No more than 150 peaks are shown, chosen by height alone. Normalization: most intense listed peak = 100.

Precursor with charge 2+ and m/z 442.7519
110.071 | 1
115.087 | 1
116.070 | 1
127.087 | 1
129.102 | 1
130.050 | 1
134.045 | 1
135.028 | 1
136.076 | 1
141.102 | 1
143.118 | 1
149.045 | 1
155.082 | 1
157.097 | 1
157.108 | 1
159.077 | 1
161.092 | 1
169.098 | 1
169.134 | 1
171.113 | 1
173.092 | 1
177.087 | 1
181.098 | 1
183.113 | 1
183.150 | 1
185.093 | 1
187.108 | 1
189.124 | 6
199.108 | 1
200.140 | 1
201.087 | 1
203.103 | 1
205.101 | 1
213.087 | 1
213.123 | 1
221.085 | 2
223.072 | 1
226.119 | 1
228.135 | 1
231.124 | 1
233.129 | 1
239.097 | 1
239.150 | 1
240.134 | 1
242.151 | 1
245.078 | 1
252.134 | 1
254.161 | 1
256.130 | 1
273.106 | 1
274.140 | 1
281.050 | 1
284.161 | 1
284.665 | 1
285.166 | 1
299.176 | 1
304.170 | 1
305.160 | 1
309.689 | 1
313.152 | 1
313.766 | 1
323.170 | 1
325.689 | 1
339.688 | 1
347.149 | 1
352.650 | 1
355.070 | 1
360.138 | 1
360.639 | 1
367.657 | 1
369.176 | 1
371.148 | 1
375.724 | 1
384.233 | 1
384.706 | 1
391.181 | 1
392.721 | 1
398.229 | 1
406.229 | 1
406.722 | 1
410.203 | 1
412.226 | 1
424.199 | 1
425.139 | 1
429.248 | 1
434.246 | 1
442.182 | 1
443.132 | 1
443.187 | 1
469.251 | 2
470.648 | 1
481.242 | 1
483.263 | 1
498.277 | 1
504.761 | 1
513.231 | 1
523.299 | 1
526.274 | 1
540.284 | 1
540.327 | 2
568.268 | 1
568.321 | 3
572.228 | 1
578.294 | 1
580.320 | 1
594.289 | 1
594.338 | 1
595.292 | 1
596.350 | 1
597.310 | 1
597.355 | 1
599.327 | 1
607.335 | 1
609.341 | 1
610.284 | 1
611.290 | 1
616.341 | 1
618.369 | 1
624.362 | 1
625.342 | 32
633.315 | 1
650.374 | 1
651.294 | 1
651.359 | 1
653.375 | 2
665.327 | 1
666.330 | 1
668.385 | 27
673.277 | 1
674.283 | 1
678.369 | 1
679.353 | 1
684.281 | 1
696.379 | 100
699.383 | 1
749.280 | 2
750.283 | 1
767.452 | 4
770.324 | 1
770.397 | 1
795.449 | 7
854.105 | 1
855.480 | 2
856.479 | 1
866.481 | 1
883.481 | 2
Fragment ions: 129.102 int GV-CO | 157.097 int GV | 159.077 int TG | 171.113 y_2-H2O | 181.098 int PT-H2O | 189.124 y_2 | 199.108 int PT | 228.135 int VGA | 242.151 y_3-H2O | 254.161 b_2 | 256.130 int PTG | 284.665 b_6++ | 285.166 b_6++ isotope | 304.170 b_7-H2O++ | 313.152 int PTGG | 339.688 b_8-H2O++ | 398.229 b_9++ | 469.251 b_5 | 540.327 a_6 | 568.321 b_6 | 607.335 b_7-H2O | 625.342 b_7 | 668.385 a_8 | 678.369 b_8-H2O | 679.353 b_8-NH3 | 696.379 b_8 | 767.452 a_9 | 795.449 b_9
Shortlist: {"RPTGGVGAVA": "confident, 98%"}
Precursor error: +1.9 ppm; Bond coverage: 6 of 9; Protein match: Hydroxymethylglutaryl-CoA synthase, cytoplasmic (HMGCS1, Q01581); Taxon: Homo sapiens; Order taken from the database: R1-P2, T3-G5

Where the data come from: The sample is from Homo sapiens. The sample: material: primary tumor tissue (large intestine); clinical group: mucinous adenocarcinoma; extract: HLA class I peptides (W6/32 immunoprecipitation). Measurement was carried out with no protease digestion. The data come from Orbitrap Ascend.